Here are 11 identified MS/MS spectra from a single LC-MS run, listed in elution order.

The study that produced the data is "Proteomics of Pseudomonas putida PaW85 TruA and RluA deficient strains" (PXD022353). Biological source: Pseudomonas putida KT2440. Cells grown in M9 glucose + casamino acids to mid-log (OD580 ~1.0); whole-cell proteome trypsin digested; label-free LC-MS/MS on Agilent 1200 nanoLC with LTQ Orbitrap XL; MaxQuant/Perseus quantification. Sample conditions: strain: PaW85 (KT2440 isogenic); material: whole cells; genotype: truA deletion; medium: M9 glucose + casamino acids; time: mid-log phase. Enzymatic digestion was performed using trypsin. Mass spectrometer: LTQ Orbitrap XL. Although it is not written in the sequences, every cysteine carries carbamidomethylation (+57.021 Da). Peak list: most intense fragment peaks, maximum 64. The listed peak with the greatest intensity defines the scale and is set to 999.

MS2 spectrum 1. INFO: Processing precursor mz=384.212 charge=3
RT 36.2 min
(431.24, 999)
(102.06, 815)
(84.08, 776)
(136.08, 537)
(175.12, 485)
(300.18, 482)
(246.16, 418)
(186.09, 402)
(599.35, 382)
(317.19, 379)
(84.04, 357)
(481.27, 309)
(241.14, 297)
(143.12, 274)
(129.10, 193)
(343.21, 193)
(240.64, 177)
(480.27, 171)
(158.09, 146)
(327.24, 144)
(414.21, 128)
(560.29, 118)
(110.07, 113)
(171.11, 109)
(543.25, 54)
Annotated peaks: 175.12 -> y1 | 246.16 -> y2 | 317.19 -> y3 | 431.24 -> y4 | 327.24 -> b3 | 158.09 -> y1-NH3 | 414.21 -> y4-NH3 | 543.25 -> y5-NH3 | 186.09 -> internal NA | 84.04 -> Imm-E-H2O | 84.08 -> Imm-K-NH3 | 102.06 -> Imm-E | 136.08 -> Imm-Y
Leading candidate: KVVYTENAAR
Confidence in the match: high, 99%

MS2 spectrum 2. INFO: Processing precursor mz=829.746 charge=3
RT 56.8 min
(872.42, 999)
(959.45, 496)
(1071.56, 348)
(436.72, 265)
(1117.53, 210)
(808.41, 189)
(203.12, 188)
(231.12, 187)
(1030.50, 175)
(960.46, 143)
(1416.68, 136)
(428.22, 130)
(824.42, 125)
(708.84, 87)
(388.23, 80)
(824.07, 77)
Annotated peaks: 388.23 -> y4 | 872.42 -> y9 | 436.72 -> y9++ | 959.45 -> y10 | 1117.53 -> y12 | 1416.68 -> y15 | 708.84 -> y15++ | 231.12 -> b2 | 1071.56 -> b10 | 808.41 -> b16++ | 203.12 -> a2 | 824.07 -> precursor-NH3+++
Leading candidate: MVEGSRKPSVPTTSASPSANDAAAR
Confidence in the match: fairly high, 90%

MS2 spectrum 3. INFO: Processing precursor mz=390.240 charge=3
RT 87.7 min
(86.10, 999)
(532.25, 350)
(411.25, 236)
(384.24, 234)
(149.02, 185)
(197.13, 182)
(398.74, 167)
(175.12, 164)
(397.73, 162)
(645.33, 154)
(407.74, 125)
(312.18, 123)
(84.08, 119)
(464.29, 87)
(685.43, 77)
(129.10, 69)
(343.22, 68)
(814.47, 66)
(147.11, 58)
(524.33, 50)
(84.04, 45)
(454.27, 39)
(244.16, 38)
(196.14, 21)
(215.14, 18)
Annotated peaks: 147.11 -> y1 | 244.16 -> y2 | 685.43 -> y6 | 343.22 -> y6++ | 814.47 -> y7 | 407.74 -> y7++ | 464.29 -> y8++ | 129.10 -> y1-H2O | 398.74 -> y7-H2O++ | 397.73 -> b7-H2O++ | 454.27 -> b8-H2O++ | 384.24 -> precursor-H2O+++ | 84.04 -> Imm-E-H2O | 84.08 -> Imm-K-NH3 | 86.10 -> Imm-L/I
Leading candidate: QLIEATRLPK
Confidence in the match: high, 99%
Apparently also in the isolation window: RYPDLLVHR [z=3] - 175.12 -> y1 | 312.18 -> y2 | 411.25 -> y3 | 524.33 -> y4 | 532.25 -> b4 | 645.33 -> b5

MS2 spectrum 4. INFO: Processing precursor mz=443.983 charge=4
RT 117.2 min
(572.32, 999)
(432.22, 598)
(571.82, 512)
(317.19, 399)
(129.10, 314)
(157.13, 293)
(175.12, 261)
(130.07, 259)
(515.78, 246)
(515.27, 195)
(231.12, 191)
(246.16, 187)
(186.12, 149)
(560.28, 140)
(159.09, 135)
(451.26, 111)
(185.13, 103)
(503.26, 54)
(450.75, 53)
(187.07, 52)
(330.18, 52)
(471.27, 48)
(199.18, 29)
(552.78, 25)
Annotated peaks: 175.12 -> y1 | 246.16 -> y2 | 317.19 -> y3 | 432.22 -> y4 | 503.26 -> y5 | 560.28 -> y6 | 186.12 -> b2 | 471.27 -> b4 | 159.09 -> Imm-W
Leading candidate: GKWVKIEGWEGADAAR
Confidence in the match: high, 99%

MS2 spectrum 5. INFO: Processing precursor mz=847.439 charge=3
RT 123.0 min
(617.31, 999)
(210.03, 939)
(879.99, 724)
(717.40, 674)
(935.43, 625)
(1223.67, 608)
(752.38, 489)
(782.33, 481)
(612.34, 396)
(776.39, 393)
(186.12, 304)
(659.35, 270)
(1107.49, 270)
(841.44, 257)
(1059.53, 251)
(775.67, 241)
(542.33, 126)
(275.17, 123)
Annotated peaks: 275.17 -> y3 | 542.33 -> y6 | 1223.67 -> y12 | 612.34 -> y12++ | 717.40 -> y14++ | 879.99 -> y17++ | 1059.53 -> y20++ | 782.33 -> b7 | 1107.49 -> b10 | 186.12 -> y2-H2O
Leading candidate: LTAHDDEPVEPLPGERLEPGLAGK
Confidence in the match: fairly high, 90%

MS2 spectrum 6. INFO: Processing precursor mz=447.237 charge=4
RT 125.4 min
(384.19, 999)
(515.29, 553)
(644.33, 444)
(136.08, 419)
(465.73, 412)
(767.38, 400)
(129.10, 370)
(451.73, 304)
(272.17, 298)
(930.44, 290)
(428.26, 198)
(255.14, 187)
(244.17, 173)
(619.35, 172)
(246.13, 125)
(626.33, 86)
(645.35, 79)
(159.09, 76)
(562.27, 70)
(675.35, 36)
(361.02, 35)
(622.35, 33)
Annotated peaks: 272.17 -> y2 | 428.26 -> y4 | 515.29 -> y5 | 644.33 -> y6 | 767.38 -> b7 | 384.19 -> b7++ | 930.44 -> b8 | 465.73 -> b8++ | 255.14 -> y2-NH3 | 626.33 -> y6-H2O | 136.08 -> Imm-Y
Leading candidate: RAHSVTDYLVESGVPR
Confidence in the match: fairly high, 90%

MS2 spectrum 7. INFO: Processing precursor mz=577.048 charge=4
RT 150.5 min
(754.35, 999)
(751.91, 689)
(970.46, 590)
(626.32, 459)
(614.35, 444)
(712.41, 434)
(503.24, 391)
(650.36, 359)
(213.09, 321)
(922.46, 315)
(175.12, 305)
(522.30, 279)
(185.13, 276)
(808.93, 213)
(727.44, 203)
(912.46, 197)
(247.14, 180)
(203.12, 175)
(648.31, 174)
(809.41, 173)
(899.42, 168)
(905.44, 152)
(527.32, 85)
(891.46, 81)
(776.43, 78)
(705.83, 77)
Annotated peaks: 175.12 -> y1 | 776.43 -> y7 | 891.46 -> y8 | 648.31 -> y11++ | 705.83 -> y12++ | 754.35 -> y13++ | 503.24 -> y13+++ | 614.35 -> b6 | 727.44 -> b7
Leading candidate: SLKLGDIAPDFEQDSSEGKIR
Confidence in the match: fairly high, 90%

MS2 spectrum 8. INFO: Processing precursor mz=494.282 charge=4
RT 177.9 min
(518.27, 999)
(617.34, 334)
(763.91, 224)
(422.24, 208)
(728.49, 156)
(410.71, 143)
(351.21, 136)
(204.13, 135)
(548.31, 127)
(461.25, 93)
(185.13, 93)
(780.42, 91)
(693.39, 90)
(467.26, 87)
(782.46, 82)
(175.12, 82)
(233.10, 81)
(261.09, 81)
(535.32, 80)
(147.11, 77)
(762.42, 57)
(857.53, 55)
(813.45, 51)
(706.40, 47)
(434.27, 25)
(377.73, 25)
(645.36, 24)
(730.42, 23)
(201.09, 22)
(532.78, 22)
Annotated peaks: 147.11 -> y1 | 204.13 -> y2 | 351.21 -> y3 | 422.24 -> y4 | 535.32 -> y5 | 693.39 -> y7 | 780.42 -> y8 | 548.31 -> b10++ | 762.42 -> y8-H2O
Leading candidate: RPKEASILAEVSGTIAFGK
Confidence in the match: high, 99%

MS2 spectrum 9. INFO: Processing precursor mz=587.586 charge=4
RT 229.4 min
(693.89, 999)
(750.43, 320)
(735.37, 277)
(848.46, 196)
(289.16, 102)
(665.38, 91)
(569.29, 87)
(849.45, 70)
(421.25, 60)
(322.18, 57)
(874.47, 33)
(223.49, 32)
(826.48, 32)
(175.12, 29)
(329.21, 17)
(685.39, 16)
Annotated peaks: 175.12 -> y1 | 289.16 -> y2 | 874.47 -> y7 | 665.38 -> y11++ | 693.89 -> y12++ | 750.43 -> y13++ | 322.18 -> b3 | 421.25 -> b4 | 735.37 -> b7 | 848.46 -> b8
Leading candidate: AIHVAENILGSLVRPFVLENR
Confidence in the match: fairly high, 90%

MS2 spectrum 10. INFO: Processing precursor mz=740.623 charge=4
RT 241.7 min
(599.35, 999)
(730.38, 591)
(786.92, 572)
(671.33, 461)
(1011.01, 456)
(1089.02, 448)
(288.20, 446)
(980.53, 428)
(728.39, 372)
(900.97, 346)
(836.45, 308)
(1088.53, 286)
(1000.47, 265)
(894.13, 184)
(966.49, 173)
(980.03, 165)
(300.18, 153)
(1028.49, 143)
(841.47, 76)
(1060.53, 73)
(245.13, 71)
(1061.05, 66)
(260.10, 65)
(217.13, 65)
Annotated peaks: 1000.47 -> y9 | 730.38 -> y13++ | 786.92 -> y14++ | 836.45 -> y15++ | 900.97 -> y16++ | 966.49 -> y17++ | 1088.53 -> y19++ | 245.13 -> b2 | 671.33 -> b6 | 1028.49 -> b9 | 217.13 -> a2
Leading candidate: PFTPDLIDEMEVLALFKHDSSQEGIK
Confidence in the match: fairly high, 90%

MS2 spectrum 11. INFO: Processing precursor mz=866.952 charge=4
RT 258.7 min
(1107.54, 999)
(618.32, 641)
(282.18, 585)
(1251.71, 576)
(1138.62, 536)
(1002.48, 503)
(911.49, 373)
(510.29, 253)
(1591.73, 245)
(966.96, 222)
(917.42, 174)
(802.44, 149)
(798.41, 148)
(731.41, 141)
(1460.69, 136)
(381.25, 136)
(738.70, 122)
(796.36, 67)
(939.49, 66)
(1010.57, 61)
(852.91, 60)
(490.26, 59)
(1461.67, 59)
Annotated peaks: 490.26 -> y5 | 618.32 -> y7 | 731.41 -> y8 | 802.44 -> y9 | 939.49 -> y10 | 1460.69 -> y14 | 1591.73 -> y15 | 796.36 -> y15++ | 852.91 -> y16++ | 917.42 -> y17++ | 966.96 -> y18++ | 1002.48 -> y19++ | 1107.54 -> y21++ | 738.70 -> y21+++ | 798.41 -> b9 | 911.49 -> b10 | 1010.57 -> b11 | 1138.62 -> b13 | 1251.71 -> b14 | 282.18 -> internal PIA | 381.25 -> internal GLPI | 510.29 -> internal PIAVE
Leading candidate: GKGNGALEALVAGLPIAVEIMDYNEHAIGAGTNAK
Confidence in the match: fairly high, 90%